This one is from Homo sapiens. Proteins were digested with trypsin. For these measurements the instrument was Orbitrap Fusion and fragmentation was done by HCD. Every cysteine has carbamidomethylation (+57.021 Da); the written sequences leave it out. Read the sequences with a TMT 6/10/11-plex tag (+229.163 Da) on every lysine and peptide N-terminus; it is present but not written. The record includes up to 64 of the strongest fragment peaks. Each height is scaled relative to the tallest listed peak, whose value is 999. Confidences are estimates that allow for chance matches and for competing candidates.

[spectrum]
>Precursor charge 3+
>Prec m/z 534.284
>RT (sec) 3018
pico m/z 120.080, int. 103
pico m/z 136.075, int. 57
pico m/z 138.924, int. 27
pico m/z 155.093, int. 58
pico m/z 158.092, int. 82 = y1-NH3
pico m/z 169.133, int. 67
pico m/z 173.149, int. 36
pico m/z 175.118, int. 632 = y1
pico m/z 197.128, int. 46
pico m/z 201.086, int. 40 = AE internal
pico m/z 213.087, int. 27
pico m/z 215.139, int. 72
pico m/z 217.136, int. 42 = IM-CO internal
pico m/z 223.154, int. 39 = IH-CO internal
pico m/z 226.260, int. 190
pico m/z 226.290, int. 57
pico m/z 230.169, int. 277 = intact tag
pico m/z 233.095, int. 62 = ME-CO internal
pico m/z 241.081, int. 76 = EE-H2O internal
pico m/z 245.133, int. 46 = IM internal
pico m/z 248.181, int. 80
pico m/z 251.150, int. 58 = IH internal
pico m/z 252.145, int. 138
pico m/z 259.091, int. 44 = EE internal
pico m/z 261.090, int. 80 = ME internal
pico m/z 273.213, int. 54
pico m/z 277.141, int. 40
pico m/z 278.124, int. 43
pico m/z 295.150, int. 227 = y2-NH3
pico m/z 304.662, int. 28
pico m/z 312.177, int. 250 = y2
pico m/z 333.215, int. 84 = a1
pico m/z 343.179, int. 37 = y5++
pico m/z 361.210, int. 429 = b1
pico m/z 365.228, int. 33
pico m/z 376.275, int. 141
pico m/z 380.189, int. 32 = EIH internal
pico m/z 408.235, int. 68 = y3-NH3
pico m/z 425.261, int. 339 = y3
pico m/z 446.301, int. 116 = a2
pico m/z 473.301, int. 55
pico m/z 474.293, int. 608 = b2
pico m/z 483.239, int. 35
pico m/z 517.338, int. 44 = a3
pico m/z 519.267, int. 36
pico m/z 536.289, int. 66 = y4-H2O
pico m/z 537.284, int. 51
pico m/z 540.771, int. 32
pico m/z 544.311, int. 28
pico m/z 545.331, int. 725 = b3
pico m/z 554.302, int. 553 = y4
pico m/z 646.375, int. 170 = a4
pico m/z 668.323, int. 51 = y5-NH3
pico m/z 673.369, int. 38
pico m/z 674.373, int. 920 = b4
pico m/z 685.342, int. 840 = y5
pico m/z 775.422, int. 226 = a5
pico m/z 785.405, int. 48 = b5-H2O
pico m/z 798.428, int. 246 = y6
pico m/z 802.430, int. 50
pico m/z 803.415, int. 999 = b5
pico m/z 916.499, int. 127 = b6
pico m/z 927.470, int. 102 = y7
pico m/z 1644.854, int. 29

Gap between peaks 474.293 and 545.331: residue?
Difference 71.038, in line with alanine (A) (residue mass 71.037).

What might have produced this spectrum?
MIAEEIMEIHR
Probability: 0.99

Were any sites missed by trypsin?
None present.

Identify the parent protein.
Basic helix-loop-helix ARNT-like protein 1 (BMAL1, O00327), residues 498 to 508.

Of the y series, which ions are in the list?
y1, y2, y3, y4, y5, y6 and y7.

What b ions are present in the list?
b1, b2, b3, b4, b5 and b6.